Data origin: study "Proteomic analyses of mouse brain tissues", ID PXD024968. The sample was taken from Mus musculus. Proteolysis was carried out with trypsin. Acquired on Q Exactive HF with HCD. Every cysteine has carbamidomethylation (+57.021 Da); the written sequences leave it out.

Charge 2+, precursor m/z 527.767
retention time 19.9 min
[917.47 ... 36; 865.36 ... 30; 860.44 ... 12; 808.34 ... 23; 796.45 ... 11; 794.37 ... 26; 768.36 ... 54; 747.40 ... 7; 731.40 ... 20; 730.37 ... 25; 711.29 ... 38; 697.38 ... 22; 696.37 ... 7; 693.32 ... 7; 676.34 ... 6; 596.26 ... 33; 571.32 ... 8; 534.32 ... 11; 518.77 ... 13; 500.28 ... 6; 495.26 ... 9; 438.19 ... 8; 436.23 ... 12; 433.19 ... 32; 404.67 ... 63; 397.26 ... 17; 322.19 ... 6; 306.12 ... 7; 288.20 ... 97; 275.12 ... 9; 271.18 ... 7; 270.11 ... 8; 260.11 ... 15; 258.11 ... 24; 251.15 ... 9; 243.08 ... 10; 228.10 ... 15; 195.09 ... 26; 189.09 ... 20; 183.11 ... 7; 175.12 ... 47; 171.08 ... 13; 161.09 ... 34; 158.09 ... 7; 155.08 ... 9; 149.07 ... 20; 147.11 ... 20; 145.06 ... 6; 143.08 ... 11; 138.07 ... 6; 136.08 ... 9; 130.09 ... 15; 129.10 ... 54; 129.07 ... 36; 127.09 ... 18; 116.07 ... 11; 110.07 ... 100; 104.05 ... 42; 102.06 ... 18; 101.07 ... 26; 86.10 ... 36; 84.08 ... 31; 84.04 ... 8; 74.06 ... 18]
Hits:
1) HGESELNLR: 99%
Mods: none; Molecular formula: C43H71N15O16; Monoisotopic mass: 1053.5203 Da; Backbone bonds with an ion: 5 of 8; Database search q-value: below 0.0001; Organism: Mus musculus; Neutral mass: 1053.519 Da; Stretches of unproven order: S4-N7
Identified fragments:
175.12 → y1
288.20 → y2
731.40 → y6
860.44 → y7
917.47 → y8
195.09 → b2
158.09 → y1-17
271.18 → y2-17
306.12 → b3-18
518.77 → prec-18^2
84.04 → Imm-E-18
86.10 → Imm-L/I
102.06 → Imm-E
110.07 → Imm-H
Likely co-fragmented peptide: TSGPDCNFR (2+, m/z 527.22): b2 189.09, y2 322.19, y3 436.23, y4 596.26, y5 711.29, y6 808.34, y7 865.36